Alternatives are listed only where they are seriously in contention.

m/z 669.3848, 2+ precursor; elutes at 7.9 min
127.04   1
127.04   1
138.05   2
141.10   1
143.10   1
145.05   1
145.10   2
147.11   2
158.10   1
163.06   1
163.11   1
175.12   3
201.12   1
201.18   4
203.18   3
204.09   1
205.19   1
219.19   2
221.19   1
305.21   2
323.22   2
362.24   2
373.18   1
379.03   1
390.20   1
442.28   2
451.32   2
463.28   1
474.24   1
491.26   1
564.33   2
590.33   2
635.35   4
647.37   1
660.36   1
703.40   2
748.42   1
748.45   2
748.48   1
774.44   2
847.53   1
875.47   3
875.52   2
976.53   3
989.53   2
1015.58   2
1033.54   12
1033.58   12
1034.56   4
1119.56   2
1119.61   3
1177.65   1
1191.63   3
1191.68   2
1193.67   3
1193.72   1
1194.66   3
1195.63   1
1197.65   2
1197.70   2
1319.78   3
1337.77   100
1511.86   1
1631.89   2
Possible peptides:
* (itraq8)-GTTALVTGGTR (0.90)
PTMs: an iTRAQ 8-plex tag on the N-terminus
Precursor error: -5.0 ppm
Share of listed intensity explained: 54%
Source protein: Tropinone reductase (Ahy_B03g063056, A0A444ZW24)
Residues: 17-27
Organism: Arachis hypogaea
Precursor neutral mass: 1336.755 Da
Peak annotations:
y(1)	175.12
b(1)	362.24
y(4)-NH3	373.18
b(2)	463.28
y(5)-NH3	474.24
y(5)	491.26
b(3)	564.33
y(6)	590.33
b(4)	635.35
y(7)	703.40
b(5)	748.45
y(8)	774.44
b(6)	847.53
y(10)	976.53
p	1337.77

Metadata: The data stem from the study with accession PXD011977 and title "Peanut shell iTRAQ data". Organism of origin: Arachis hypogaea. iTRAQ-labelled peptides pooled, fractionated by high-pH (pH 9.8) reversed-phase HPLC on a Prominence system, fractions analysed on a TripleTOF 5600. Sample details: run type: fraction series; material: shell; extract: high-pH reversed-phase peptide fraction; itraq channels: mixed treatment conditions. enzyme=trypsin. Tandem mass spectra were obtained on TripleTOF 5600.